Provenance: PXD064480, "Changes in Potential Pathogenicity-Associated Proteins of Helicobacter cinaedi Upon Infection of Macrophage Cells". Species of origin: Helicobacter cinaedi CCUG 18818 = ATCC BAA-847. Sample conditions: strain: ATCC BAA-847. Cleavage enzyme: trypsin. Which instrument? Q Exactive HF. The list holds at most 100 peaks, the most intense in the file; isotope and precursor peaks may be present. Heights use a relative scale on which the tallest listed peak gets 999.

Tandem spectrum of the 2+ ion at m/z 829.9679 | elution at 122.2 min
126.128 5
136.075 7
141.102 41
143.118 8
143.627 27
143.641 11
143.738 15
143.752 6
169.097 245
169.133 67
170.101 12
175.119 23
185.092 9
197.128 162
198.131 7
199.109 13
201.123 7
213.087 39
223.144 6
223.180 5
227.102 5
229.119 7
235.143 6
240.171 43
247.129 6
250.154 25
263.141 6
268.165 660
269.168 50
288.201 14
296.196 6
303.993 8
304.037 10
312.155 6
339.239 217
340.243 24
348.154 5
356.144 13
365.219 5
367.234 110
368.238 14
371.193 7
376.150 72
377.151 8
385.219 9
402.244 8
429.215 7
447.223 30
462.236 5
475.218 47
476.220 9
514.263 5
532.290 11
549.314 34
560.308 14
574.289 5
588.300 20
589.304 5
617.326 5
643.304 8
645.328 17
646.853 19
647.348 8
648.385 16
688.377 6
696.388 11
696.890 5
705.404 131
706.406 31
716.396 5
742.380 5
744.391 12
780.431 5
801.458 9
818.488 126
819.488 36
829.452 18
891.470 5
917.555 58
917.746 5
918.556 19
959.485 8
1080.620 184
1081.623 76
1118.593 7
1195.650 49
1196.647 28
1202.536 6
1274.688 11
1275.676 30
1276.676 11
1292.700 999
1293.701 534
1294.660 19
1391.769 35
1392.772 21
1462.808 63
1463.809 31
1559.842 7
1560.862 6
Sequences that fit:
1) VPAVPDYVLGVFNLR: 0.99
Modifications: none
Molecular formula: C79H123N19O20
Matched intensity: 93%
Cleavages seen: 14 of 14
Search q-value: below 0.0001
Protein match: CheW-like protein (cheW, A0AAI8MQ25)
Protein positions: 59-73
Precursor neutral mass: 1657.921 Da
Order not fixed by the main ion series: none
Fragment ions: 1292.700 y11+, 268.165 b3+, 1293.701 y11+ isotope, 169.097 int(PA), 339.239 a4+, 1080.620 y9+, 197.128 b2+, 705.404 y6+, 818.488 y7+, 367.234 b4+, 1081.623 y9+ isotope, 376.150 int(PDY), 169.133 a2+, 1462.808 y13+, 917.555 y8+, 269.168 b3+ isotope, 1195.650 y10+, 475.218 int(VPDY), 240.171 a3+, 141.102 int(PA-CO), 213.087 int(PD), 819.488 y7+ isotope, 1391.769 y12+, 549.314 y4+, 706.406 y6+ isotope, 1463.809 y13+ isotope, 1275.676 y11-NH3+, 1196.647 y10+ isotope, 250.154 b3-H2O+, 340.243 a4+ isotope, 175.119 y1+, 1392.772 y12+ isotope, 588.300 int(PDYVL), 918.556 y8+ isotope, 646.853 y11++, 645.328 int(PDYVLG), 648.385 y5+, 368.238 b4+ isotope, 288.201 y2+, 170.101 int(PA) isotope, 696.388 y12++, 1274.688 y11-H2O+, 1276.676 y11-NH3+ isotope, 532.290 y4-NH3+, 385.219 y3-NH3+, 476.220 int(VPDY) isotope, 801.458 y7-NH3+, 185.092 int(PD-CO), 377.151 int(PDY) isotope, 402.244 y3+, 643.304 int(PAVPDY), 136.075 imm(Y), 198.131 b2+ isotope, 312.155 int(VPD), 688.377 y6-NH3+, 235.143 int(YV-CO), 263.141 int(YV), 589.304 int(PDYVL) isotope, 780.431 y14++, 696.890 y12++ isotope, 742.380 b7+, 365.219 int(PAVP)